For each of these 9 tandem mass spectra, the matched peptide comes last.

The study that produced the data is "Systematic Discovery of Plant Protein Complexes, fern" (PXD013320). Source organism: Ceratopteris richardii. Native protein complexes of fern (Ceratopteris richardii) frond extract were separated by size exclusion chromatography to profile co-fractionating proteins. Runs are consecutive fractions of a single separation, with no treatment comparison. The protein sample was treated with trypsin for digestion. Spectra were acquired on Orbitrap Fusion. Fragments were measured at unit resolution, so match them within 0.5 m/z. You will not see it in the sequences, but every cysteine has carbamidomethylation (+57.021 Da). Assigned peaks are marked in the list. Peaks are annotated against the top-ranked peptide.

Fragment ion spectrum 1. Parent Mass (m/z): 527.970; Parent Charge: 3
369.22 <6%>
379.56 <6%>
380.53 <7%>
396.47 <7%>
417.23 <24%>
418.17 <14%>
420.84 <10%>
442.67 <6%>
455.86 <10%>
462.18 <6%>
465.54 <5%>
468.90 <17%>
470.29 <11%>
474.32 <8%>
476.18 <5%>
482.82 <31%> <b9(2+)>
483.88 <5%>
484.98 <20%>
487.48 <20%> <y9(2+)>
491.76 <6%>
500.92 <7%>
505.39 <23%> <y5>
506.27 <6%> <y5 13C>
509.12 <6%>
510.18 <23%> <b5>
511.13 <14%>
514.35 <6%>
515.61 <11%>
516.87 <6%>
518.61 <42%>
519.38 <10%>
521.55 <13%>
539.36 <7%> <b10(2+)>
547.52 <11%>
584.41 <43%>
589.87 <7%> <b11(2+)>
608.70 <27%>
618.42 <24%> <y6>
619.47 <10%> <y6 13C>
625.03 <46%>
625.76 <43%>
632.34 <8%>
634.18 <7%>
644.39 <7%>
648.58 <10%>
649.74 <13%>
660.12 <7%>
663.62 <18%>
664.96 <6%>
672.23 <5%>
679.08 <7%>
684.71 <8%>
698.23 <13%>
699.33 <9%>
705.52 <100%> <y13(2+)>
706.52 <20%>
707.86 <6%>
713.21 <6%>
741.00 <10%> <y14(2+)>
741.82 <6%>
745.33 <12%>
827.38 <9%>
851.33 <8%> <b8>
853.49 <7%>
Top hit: TALSHVQNLITGVTK
How sure: very strong
Matched intensity: 30%
Species: Ceratopteris richardii

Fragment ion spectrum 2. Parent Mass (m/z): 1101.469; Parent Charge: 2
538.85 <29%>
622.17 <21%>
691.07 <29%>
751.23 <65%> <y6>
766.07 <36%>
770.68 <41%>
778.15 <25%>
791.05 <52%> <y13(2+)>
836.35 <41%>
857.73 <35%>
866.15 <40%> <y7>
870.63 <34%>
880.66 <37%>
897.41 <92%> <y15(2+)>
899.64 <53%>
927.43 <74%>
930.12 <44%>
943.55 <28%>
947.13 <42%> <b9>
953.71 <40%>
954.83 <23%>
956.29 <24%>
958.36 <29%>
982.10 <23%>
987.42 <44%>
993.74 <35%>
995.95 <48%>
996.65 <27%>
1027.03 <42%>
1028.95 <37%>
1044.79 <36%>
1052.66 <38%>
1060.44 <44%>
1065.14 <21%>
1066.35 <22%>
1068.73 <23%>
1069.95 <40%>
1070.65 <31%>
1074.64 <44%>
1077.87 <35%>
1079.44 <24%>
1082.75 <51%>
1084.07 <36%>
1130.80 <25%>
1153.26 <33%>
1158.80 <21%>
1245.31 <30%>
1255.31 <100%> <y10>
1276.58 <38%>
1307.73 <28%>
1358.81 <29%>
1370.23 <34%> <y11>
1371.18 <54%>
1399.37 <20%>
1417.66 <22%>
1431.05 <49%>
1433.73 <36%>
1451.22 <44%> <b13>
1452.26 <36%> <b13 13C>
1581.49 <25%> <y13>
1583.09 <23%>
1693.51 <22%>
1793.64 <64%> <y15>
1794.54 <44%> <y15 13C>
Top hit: SGYTPDPNDPEYDPWSFSK
How sure: strong
Matched intensity: 26%
Species: Ceratopteris richardii

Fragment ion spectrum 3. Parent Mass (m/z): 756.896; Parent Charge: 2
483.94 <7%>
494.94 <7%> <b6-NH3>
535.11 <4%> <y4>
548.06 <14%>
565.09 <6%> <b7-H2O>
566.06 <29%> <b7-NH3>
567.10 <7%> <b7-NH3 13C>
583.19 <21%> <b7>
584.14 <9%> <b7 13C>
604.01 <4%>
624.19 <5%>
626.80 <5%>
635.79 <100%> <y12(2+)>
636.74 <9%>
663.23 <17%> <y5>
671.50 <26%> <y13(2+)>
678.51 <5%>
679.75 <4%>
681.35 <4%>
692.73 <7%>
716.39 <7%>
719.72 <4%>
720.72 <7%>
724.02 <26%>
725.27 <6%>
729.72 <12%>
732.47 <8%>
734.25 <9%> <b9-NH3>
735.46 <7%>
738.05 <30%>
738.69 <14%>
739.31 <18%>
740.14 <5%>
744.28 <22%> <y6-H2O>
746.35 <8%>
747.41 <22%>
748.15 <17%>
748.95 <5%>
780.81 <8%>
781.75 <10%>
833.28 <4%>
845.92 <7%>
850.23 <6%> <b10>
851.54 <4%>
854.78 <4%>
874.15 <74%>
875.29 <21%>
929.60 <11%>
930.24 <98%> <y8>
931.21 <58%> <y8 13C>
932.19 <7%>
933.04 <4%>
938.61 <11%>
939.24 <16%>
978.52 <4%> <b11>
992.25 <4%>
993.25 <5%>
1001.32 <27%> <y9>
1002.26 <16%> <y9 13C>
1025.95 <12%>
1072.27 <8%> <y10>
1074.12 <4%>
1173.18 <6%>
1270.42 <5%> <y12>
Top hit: GNAPTAAPAVQLM(+15.99)QK
How sure: very strong
Matched intensity: 50%
Species: Ceratopteris richardii

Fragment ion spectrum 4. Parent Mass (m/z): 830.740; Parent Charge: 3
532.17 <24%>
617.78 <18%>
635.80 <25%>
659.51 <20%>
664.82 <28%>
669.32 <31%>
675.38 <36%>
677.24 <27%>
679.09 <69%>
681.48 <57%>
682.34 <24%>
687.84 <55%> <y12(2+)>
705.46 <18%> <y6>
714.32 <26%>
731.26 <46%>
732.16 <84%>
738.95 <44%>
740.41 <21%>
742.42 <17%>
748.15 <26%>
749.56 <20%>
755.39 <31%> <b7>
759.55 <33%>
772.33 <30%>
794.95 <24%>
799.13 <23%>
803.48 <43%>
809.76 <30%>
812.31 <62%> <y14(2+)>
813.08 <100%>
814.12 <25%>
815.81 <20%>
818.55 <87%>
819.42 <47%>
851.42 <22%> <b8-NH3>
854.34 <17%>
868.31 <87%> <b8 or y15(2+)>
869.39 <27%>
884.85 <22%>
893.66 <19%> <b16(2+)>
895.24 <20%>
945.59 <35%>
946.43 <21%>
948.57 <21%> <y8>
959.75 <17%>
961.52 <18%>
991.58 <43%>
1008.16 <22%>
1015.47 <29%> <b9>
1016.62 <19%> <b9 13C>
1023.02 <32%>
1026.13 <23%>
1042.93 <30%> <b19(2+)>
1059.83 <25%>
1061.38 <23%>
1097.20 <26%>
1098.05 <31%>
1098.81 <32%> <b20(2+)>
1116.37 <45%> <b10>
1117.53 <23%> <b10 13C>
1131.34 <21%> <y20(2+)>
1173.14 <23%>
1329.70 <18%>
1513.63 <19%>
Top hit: EVLVDQALM(+15.99)TPAEENESNPLFK
How sure: strong
Matched intensity: 25%
Species: Ceratopteris richardii

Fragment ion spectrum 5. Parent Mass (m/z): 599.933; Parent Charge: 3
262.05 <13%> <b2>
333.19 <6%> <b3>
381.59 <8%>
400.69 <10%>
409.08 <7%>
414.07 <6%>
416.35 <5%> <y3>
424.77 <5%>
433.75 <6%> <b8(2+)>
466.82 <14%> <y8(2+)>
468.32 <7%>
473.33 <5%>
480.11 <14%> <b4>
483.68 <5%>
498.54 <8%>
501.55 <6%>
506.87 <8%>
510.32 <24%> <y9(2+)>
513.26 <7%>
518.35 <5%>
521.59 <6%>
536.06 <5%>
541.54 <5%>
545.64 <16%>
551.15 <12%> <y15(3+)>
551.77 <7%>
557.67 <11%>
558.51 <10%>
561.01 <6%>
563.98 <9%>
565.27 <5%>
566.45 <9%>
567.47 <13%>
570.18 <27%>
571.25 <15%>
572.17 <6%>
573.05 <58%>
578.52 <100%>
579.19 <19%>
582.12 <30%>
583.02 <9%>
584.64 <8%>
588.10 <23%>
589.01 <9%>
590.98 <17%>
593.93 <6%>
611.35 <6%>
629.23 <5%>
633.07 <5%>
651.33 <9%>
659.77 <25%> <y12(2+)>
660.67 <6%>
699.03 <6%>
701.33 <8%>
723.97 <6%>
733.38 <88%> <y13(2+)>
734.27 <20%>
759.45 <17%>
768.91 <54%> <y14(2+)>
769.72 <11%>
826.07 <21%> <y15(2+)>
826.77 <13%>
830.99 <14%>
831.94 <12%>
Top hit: M(+15.99)NAM(+15.99)NNASDNASELKR
How sure: very strong
Matched intensity: 30%
Species: Ceratopteris richardii

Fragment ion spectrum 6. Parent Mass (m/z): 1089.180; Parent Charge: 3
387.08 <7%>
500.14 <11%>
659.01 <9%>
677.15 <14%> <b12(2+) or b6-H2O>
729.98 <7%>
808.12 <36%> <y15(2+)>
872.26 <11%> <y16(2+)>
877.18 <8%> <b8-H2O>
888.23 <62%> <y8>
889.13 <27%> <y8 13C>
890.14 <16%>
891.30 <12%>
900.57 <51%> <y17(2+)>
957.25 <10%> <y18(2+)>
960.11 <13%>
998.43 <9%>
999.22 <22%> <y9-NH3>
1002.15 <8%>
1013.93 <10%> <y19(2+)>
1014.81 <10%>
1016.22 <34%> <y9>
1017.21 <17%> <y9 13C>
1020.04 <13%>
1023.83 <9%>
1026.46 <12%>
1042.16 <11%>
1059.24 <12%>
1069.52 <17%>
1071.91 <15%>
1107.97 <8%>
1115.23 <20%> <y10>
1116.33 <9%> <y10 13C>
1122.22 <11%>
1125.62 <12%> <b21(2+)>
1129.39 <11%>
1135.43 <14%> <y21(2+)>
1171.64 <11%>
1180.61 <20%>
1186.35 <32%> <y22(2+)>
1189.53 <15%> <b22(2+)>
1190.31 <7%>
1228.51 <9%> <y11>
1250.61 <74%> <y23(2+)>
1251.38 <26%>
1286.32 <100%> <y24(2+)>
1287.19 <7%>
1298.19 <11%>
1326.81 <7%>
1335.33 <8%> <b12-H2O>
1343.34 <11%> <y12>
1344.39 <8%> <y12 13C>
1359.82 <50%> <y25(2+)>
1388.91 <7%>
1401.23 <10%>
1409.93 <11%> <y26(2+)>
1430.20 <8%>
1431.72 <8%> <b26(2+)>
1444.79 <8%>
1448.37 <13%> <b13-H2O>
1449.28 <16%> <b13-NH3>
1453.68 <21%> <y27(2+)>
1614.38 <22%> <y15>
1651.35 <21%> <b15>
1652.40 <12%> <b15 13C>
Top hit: ETESTFAETDQNLGKPSSDIVQPEEEGSIK
How sure: very strong
Matched intensity: 70%
Species: Ceratopteris richardii

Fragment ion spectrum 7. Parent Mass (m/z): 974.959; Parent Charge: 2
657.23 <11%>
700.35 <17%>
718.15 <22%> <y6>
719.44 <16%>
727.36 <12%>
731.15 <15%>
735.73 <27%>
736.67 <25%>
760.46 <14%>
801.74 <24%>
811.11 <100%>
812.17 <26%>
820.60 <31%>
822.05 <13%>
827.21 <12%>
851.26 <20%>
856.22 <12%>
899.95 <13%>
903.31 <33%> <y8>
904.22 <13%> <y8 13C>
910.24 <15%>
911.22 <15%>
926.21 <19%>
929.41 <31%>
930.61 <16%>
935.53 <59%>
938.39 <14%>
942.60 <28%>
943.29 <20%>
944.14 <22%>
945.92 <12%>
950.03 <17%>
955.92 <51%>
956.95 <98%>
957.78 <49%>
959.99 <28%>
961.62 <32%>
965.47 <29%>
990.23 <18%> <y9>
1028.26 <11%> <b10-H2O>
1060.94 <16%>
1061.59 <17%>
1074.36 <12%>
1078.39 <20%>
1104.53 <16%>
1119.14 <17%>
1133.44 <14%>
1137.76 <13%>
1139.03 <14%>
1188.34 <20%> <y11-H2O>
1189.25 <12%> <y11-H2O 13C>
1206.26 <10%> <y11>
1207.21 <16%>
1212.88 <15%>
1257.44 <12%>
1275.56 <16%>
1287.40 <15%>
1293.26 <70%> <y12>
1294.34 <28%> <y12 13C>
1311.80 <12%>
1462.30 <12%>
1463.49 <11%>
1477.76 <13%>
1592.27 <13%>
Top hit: QLDDAISSESGQSVDELR
How sure: very strong
Matched intensity: 16%
Species: Ceratopteris richardii

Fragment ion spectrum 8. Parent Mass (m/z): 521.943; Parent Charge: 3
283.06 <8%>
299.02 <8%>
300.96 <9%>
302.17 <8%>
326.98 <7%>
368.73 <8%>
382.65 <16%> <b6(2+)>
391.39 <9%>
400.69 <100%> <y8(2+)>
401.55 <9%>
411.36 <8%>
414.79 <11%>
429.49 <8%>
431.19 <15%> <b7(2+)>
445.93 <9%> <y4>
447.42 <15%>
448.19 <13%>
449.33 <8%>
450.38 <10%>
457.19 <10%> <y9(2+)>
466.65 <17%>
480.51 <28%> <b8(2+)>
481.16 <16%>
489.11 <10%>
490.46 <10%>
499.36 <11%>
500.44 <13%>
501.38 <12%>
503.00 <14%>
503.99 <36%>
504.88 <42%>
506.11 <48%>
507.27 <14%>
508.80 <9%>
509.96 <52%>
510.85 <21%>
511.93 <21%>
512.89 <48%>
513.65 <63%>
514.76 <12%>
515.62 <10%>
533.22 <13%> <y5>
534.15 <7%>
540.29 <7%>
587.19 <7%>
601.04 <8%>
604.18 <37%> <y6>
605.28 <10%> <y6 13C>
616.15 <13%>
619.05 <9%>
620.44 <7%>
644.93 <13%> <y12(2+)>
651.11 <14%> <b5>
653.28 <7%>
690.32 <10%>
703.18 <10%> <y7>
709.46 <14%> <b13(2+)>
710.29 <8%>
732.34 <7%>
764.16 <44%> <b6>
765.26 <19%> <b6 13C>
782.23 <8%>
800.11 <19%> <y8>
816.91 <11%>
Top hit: FKPYDLPVASNANK
How sure: very strong
Matched intensity: 34%
Species: Ceratopteris richardii

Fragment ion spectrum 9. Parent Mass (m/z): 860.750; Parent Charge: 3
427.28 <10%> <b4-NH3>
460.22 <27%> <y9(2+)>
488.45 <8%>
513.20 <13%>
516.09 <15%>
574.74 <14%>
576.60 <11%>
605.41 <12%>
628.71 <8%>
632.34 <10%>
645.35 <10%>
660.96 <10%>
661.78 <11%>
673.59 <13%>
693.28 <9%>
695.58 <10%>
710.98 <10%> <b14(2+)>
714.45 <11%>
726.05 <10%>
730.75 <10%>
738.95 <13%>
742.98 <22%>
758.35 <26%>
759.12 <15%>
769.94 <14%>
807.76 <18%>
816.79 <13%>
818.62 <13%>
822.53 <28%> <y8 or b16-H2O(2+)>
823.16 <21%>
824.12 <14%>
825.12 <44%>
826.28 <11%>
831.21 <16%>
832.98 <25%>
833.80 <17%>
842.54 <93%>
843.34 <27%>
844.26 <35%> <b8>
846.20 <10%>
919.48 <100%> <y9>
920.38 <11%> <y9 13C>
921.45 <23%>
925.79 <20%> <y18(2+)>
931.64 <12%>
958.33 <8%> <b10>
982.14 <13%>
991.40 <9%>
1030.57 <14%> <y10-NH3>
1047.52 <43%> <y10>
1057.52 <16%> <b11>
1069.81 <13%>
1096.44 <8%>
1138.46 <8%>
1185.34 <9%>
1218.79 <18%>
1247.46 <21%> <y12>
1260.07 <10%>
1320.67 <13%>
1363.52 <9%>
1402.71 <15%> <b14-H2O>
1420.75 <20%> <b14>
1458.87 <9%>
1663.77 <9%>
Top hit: VNTETGEIGGVFESIQPSDTDLGSK
How sure: strong
Matched intensity: 33%
Species: Ceratopteris richardii